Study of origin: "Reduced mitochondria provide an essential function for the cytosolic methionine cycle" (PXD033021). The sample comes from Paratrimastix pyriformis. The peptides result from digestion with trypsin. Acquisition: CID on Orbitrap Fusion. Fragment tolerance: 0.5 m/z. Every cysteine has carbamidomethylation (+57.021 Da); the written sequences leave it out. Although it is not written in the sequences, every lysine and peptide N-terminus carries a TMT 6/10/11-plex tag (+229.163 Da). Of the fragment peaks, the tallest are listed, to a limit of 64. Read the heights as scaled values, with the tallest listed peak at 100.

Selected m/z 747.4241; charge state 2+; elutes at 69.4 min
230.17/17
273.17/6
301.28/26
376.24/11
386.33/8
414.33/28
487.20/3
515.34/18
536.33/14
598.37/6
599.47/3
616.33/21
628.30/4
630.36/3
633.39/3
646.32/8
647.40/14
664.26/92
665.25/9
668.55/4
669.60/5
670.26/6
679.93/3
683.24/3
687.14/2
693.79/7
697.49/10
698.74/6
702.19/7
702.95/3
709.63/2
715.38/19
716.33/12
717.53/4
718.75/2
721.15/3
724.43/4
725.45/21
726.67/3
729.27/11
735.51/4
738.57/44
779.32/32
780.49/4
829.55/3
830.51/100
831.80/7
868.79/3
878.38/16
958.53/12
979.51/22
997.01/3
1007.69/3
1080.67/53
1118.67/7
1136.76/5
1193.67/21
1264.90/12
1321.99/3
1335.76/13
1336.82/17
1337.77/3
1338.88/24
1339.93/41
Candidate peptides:
1. AITTVDQCK (0.99)
Modifications: only the fixed ones | Calculated mass: 1492.8325 Da | Mass error: +0.8 ppm | Share of listed intensity explained: 68% | Bonds covered: 8 of 8 | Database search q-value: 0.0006 | Taxon: Paratrimastix pyriformis
Assigned peaks: a1 at 273.17, b1 at 301.28, y1 at 376.24, a2 at 386.33, b2 at 414.33, b3 at 515.34, y2 at 536.33, b4-H2O at 598.37, b4-H2O isotope at 599.47, b4 at 616.33, y3-H2O at 646.32, y3-NH3 at 647.40, y3 at 664.26, y3 isotope at 665.25, b5-H2O at 697.49, b5 at 715.38, p-H2O++ at 738.57, y4 at 779.32, y4 isotope at 780.49, b6 at 830.51, y5 at 878.38, b7 at 958.53, y6 at 979.51, y7 at 1080.67, b8 at 1118.67, y8 at 1193.67